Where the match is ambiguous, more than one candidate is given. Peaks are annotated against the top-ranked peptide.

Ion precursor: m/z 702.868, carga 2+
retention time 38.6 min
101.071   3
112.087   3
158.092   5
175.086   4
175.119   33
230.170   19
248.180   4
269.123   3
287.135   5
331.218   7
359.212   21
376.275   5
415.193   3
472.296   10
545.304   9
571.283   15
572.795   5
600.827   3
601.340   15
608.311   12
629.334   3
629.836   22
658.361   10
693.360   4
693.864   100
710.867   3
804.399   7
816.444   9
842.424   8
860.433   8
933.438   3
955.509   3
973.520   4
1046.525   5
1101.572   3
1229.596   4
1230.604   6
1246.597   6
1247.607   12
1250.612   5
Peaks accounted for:
175.119: y1
545.304: y4
804.399: y6
933.438: y7
1046.525: y8
359.212: b1
472.296: b2
601.340: b3
658.361: b4
860.433: b5
973.520: b6
1101.572: b7
158.092: y1-NH3
287.135: y2-NH3
415.193: y3-NH3
842.424: b5-H2O
955.509: b6-H2O
331.218: a1
693.864: p-H2O 2+
101.071: imm(Q)
112.087: imm(R-NH3)
230.170: tag ion
Candidates, best first:
1. (+229.16)-ELEGW(+15.99)LQER - very likely
Mods: a TMT 6/10/11-plex tag on the N-terminus and oxidation on W5; Elemental formula: C59[13C]4H98N15[15N]O20; Backbone bonds with an ion: 8 of 8; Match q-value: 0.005; Protein: Amino acid ABC transporter substrate-binding protein (DQK91_17565, A0A6P1ZCS0); Protein's organism: Oceanidesulfovibrio marinus

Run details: The sample material stems from Oceanidesulfovibrio marinus. Experimental condition: run type: fraction series; strain: CS1; material: cells. Peptides were generated by digestion with trypsin. Instrument: Q Exactive Plus; fragmentation: HCD.